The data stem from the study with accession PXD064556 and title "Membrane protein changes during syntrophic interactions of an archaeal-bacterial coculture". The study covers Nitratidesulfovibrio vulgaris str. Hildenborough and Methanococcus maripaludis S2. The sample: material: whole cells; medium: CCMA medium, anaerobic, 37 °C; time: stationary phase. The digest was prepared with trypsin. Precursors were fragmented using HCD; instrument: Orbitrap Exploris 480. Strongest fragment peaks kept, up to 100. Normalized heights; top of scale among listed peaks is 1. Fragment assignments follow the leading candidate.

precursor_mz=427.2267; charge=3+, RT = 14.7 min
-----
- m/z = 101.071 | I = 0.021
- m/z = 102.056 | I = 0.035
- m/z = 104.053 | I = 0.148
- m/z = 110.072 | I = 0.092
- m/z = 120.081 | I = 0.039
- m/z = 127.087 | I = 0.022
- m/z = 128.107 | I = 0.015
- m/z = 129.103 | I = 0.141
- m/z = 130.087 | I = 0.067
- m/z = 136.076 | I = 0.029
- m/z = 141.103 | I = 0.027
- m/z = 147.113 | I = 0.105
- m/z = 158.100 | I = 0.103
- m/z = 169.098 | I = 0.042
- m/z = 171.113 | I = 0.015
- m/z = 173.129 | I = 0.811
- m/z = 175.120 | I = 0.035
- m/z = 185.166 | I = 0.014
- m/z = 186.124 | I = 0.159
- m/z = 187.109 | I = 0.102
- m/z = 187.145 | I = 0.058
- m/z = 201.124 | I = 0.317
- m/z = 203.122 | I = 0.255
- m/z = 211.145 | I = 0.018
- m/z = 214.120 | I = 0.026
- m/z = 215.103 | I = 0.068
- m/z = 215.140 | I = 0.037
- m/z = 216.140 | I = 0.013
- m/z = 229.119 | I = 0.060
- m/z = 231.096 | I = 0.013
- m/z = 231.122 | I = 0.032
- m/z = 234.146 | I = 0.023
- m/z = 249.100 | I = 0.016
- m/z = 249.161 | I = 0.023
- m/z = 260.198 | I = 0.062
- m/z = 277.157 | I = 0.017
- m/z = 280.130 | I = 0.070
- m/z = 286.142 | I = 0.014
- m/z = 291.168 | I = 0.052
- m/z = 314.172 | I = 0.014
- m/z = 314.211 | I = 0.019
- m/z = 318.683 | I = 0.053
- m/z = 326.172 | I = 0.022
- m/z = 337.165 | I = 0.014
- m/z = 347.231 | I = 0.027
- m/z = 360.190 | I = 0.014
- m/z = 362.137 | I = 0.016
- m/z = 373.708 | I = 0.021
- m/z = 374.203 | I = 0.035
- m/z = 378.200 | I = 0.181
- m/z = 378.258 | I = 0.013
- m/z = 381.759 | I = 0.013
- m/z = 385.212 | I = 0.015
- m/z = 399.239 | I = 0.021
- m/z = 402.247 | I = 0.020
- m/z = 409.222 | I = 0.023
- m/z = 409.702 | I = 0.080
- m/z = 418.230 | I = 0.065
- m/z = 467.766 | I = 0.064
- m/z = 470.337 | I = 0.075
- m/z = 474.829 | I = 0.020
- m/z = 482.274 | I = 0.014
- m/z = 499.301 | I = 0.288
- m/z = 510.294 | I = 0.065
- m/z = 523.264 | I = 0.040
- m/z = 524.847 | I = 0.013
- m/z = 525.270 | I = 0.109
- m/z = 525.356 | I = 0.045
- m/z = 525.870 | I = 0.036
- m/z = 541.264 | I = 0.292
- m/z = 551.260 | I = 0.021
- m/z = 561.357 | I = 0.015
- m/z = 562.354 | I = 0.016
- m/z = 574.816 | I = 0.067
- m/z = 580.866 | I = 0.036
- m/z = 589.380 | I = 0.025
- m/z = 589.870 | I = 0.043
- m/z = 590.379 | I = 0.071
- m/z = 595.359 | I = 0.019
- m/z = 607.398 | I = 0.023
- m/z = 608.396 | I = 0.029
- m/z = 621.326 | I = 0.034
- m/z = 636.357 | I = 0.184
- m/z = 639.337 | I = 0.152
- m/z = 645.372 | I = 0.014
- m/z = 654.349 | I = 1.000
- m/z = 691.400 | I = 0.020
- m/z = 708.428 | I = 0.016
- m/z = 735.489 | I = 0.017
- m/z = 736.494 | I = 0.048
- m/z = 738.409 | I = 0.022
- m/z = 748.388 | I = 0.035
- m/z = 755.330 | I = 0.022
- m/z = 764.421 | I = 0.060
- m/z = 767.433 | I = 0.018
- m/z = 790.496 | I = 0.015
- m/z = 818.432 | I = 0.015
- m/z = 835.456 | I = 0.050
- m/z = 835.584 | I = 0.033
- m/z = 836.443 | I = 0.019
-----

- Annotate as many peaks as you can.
  y1	175.120
y3	402.247
y4	499.301
y5	636.357
y5++	318.683
y6	764.421
y7	835.456
y7++	418.230
y8++	467.766
y9++	525.270
y10++	574.816
y4-NH3	482.274
y6-NH3++	374.203
y7-NH3	818.432
a2	203.122
DVA internal	286.142
VDV internal	314.172
AQH internal	337.165
VDVA internal	385.212
imm(Q)	101.071
imm(M)	104.053
imm(H)	110.072

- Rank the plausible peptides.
  MVDVAQHPNIR (very strong)
Looks chimeric with: SILYSGSK, charge 2, m/z 427.74; its peaks: y1 147.113, b2 201.124, y2 234.146, y3 291.168, b3 314.211, y4 378.200, y5 541.264, b6 621.326, y6 654.349, y7 767.433